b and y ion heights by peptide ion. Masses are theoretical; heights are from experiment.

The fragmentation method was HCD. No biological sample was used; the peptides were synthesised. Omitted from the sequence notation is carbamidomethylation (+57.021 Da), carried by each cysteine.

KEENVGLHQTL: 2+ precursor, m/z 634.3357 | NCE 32
132.102 21 y1
233.150 21 y2
258.145 12 b2
361.208 15 y3
387.187 13 b3
454.235 47 b8²⁺
498.267 46 y4
518.265 100 b9²⁺
568.788 48 b10²⁺
600.299 23 b5
668.373 31 y6
767.441 11 y7
770.404 37 b7
907.463 87 b8
1010.527 29 y9
1035.522 12 b9
1139.569 31 y10

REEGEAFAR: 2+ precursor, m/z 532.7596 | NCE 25
175.119 100 y1
415.194 13 b3
464.262 36 y4
601.258 59 b5
650.326 62 y6
672.295 15 b6
819.363 27 b7
890.400 88 b8
908.411 17 y8

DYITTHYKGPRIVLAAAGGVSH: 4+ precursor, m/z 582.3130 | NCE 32
156.077 100 y1
200.103 2 y4²⁺
228.614 5 y5²⁺
243.109 62 y2
264.132 13 y6²⁺
279.098 43 b2
299.651 4 y7²⁺
335.169 2 y8²⁺
342.177 9 y3
392.182 5 b3
399.199 21 y4
456.220 86 y5
493.229 4 b4
515.612 2 b13³⁺
527.257 38 y6
553.307 4 b14³⁺
576.986 3 b15³⁺
578.325 19 y17³⁺
598.294 15 y7
612.008 17 y18³⁺
624.365 3 y13²⁺
645.690 52 y19³⁺
652.875 11 y14²⁺
683.385 91 y20³⁺
716.923 12 y15²⁺
723.380 4 b12²⁺
731.336 3 b6
737.739 4 y21³⁺
772.915 19 b13²⁺
782.416 3 y9
798.454 16 y16²⁺
829.457 34 b14²⁺
864.975 63 b15²⁺
866.984 5 y17²⁺
900.494 48 b16²⁺
917.508 7 y18²⁺
936.012 4 b17²⁺

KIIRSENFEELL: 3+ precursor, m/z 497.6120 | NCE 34
132.102 100 y1
242.186 3 b2
245.186 17 y2
355.270 1 b3
364.227 1 b6²⁺
421.248 14 b7²⁺
494.782 28 b8²⁺
511.371 4 b4
559.304 58 b9²⁺
598.404 1 b5
623.825 58 b10²⁺
680.367 4 b11²⁺
727.446 5 b6
841.489 12 b7
988.557 7 b8
1117.600 8 b9
1246.643 11 b10

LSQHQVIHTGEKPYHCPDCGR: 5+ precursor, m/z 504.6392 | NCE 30
175.119 25 y1
201.123 25 b2
232.140 9 y2
302.629 32 y5²⁺
382.644 22 y6²⁺
387.824 8 y9³⁺
392.171 51 y3
451.174 18 y7²⁺
466.241 9 b4
507.198 17 y4
526.226 16 y13³⁺
571.912 16 y14³⁺
581.232 27 y9²⁺
604.251 100 y5
639.313 12 b16³⁺
685.316 14 y17³⁺
693.368 18 b6
731.002 40 y18³⁺
764.281 28 y6
788.835 29 y13²⁺